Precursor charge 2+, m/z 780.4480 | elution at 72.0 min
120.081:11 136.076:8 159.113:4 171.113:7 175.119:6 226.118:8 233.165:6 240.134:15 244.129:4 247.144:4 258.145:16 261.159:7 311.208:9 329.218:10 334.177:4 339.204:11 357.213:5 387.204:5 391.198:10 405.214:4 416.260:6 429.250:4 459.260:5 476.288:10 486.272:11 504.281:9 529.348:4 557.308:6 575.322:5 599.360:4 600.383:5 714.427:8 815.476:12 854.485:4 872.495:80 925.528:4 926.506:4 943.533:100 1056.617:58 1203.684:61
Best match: IGSVFLAGTNALQLR - 99%
Calculated mass: 1558.8831 Da; Matched intensity: 91%; Backbone bonds with an ion: 12 of 14; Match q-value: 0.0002; From protein: Fucose-specific lectin (fleA, Q2UNX8); Protein's organism: Aspergillus oryzae; Order taken from the database: I1-G2, Q13-L14
Annotation: 120.081 F immonium, 171.113 b2, 175.119 y1, 226.118 internal GSV-H2O, 233.165 internal FL-CO, 240.134 b3-H2O, 244.129 internal GSV, 247.144 internal VF, 258.145 b3, 261.159 internal FL, 329.218 a4, 334.177 internal SVF, 339.204 b4-H2O, 357.213 b4, 391.198 internal GSVF, 416.260 y3, 476.288 a5, 486.272 b5-H2O, 504.281 b5, 529.348 y4, 599.360 b6-H2O, 600.383 y5, 714.427 y6, 815.476 y7, 854.485 y8-H2O, 872.495 y8, 925.528 y9-H2O, 926.506 y9-NH3, 943.533 y9, 1056.617 y10, 1203.684 y11

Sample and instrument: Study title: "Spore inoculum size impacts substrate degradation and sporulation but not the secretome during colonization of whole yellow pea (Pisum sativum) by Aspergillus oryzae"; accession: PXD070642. Species in the dataset: Lathyrus oleraceus and Aspergillus oryzae RIB40. Recorded for this sample: material: aqueous extract of colonized pea; time: 7 days; medium: whole yellow pea (solid-state fermentation). Enzyme used for proteolysis: trypsin. Instrument for these spectra: Orbitrap Exploris 480.